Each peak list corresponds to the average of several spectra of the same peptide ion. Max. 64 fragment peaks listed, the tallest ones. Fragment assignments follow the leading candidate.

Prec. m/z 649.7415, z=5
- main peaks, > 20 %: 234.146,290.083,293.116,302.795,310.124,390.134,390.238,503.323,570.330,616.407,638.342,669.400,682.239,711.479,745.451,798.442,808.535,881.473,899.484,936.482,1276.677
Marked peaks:
936.482	y_8
638.342	y_11++
570.330	b_5
669.400	b_6
798.442	b_7
899.484	b_8
881.473	b_8-H2O
Best match: KNLDVVETIC[+57.0215]ELLEELAPNKPHGVAHYR 0.60

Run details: Source species: Escherichia coli. Fragmented by HCD.